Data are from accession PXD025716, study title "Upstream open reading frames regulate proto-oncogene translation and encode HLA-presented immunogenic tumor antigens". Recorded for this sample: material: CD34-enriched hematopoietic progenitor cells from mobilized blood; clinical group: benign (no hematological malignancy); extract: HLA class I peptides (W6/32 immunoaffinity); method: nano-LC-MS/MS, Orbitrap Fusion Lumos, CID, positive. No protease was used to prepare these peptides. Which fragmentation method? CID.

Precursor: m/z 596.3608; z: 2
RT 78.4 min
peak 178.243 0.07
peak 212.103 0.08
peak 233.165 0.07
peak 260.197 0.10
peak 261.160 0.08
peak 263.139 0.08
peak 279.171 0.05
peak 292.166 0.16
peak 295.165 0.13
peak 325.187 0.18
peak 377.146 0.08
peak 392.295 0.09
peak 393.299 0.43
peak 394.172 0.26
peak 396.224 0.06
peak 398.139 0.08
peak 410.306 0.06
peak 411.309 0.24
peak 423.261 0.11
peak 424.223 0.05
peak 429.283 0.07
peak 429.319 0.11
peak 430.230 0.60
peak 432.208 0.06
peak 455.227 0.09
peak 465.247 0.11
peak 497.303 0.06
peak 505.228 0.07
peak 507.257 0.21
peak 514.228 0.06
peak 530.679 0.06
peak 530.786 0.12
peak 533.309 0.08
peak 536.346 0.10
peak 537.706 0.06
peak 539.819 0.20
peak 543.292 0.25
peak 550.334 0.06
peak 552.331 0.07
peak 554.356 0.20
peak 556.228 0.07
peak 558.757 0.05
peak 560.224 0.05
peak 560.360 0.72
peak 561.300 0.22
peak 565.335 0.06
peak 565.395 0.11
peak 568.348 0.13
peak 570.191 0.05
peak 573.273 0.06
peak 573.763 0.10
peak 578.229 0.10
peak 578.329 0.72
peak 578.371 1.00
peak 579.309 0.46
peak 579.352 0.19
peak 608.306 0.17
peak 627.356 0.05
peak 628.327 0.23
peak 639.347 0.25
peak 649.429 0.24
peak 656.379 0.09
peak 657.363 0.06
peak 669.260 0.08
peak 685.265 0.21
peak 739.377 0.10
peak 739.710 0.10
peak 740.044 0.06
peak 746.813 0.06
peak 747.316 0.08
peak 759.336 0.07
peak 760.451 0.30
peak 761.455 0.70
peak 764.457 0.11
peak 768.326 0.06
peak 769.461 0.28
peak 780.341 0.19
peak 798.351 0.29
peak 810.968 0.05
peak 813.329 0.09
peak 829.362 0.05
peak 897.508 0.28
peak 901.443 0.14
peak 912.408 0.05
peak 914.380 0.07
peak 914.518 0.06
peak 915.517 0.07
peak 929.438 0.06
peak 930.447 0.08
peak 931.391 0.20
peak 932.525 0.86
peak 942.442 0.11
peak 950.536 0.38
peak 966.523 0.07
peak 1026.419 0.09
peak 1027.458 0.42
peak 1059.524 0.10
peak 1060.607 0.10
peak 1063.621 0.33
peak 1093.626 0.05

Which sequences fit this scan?
KLWDLLYKL (99%)

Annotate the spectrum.
y2 at 260.197 | y3 at 423.261 | y4 at 536.346 | b4 at 543.292 | b5-NH3 at 639.347 | y5 at 649.429 | b5 at 656.379 | y6 at 764.457 | b6 at 769.461 | b7-H2O at 914.518 | b7-H2O 13C at 915.517 | b7 at 932.525 | y7 at 950.536 | y8 at 1063.621

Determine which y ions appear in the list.
y2, y3, y4, y5, y6, y7 and y8.

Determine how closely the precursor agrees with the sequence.
Calculation gives m/z 596.3604, hence an error of +0.6 ppm.